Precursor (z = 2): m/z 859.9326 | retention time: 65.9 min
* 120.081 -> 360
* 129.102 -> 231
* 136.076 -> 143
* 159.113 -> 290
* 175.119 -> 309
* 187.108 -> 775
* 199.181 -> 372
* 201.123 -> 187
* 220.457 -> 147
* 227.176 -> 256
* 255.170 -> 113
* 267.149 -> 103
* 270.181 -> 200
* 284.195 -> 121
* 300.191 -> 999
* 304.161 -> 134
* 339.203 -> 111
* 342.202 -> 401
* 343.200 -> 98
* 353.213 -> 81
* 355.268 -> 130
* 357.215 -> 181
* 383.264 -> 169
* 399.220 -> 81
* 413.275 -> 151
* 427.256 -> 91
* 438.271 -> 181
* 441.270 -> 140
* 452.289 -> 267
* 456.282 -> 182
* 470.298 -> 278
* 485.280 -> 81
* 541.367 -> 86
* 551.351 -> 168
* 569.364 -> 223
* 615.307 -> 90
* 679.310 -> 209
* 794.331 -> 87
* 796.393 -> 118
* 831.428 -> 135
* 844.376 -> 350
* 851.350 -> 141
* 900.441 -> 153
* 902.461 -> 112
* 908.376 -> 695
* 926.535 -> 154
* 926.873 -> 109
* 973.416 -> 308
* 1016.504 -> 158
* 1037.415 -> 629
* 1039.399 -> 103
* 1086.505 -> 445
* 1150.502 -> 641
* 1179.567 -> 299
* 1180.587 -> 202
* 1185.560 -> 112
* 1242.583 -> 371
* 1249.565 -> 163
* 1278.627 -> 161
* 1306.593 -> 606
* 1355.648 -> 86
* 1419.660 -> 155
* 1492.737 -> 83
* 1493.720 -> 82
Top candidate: SVIIGVIEGGDVM[Oxidation]EER
Match probability: 0.99
PTMs: oxidation on M13 | Chemical formula: C72H123N19O27S | Theoretical neutral mass: 1717.8557 Da | Mass error: -2.9 ppm | Intensity explained: 65% | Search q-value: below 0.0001 | Protein: Queuine tRNA-ribosyltransferase accessory subunit 2 (QTRT2, Q9H974) | Residues: 187-202 | Stretches of unproven order: S1-V2, V12-E14
Peak labels:
* 175.12 = y(1) +R
* 304.16 = y(2) +E
* 679.31 = y(5) +VM[Oxidation]E
* 794.33 = y(6) +D
* 851.35 = y(7) +G
* 908.38 = y(8) +G
* 1037.42 = y(9) +E
* 1150.50 = y(10) +I
* 1249.57 = y(11) +V
* 1306.59 = y(12) +G
* 187.11 = b(2) +SV
* 300.19 = b(3) +I
* 413.28 = b(4) +I
* 470.30 = b(5) +G
* 569.36 = b(6) +V
* 615.31 = y(5)-CH4SO
* 844.38 = y(8)-CH4SO
* 973.42 = y(9)-CH4SO
* 1086.51 = y(10)-CH4SO
* 452.29 = b(5)-H2O
* 551.35 = b(6)-H2O
* 159.11 = a(2)
* 541.37 = a(6)
* 199.18 = int(II-CO)
* 227.18 = int(II)
* 270.18 = int(IGV)
* 284.20 = int(IIG)
* 342.20 = int(VIE)
* 383.26 = int(VIIG)
* 399.22 = int(GVIE)

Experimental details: Origin (species): Homo sapiens. Conditions of this sample: strain: HEK293; material: cell lysate; extract: GFP-Trap affinity pull-down. Digestion was done with trypsin. Fragmentation: HCD; instrument: Q Exactive HF-X.